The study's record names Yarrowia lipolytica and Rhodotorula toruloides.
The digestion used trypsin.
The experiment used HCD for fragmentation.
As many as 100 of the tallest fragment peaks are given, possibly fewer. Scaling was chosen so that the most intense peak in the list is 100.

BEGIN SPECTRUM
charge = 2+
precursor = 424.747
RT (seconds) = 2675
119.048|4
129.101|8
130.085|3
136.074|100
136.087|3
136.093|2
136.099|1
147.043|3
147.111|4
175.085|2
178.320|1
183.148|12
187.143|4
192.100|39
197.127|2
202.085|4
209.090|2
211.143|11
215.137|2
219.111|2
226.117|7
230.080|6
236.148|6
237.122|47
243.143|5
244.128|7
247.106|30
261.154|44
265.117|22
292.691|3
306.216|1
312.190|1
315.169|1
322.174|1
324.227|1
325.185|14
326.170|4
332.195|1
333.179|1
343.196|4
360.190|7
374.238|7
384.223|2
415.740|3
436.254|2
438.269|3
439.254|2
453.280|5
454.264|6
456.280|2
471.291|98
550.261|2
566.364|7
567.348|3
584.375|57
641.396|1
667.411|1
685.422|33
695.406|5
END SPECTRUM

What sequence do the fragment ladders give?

The precursor is at m/z 424.747, its charge is 2+, and its neutral mass is 847.479 Da.

The y ladder begins at 19.018 (water plus a proton) and is read from the C-terminus:
y1 147.111: +128.093 = K
y2 261.154: +114.043 = N
y3 374.238: +113.084 = L/I
y4 471.291: +97.053 = P
y5 584.375: +113.084 = L/I
y6 685.422: +101.047 = T
Interval from the last y ion to the full peptide (MH+): 163.06 = Y

Match = YTLPINK, mass (calc.) = 847.480 Da. Telling L from I takes more than these masses.

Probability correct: 99%
Marked peaks: y1-H2O 129.101, y1-NH3 130.085, immonium Y 136.074, y1 147.111, LP-CO internal 183.148, TL-CO internal 187.143, TL-H2O internal 197.127, LP internal 211.143, TL internal 215.137, y4^2 236.148, a2 237.122, y2-H2O 243.143, y2-NH3 244.128, b2-H2O 247.106, y2 261.154, b2 265.117, y5^2 292.691, TLP internal 312.190, LPI internal 324.227, PIN internal 325.185, b3-H2O 360.190, y3 374.238, precursor-H2O^2 415.740, LPIN internal 438.269, y4-H2O 453.280, y4-NH3 454.264, y4 471.291, y5-NH3 567.348, y5 584.375, y6-H2O 667.411, y6 685.422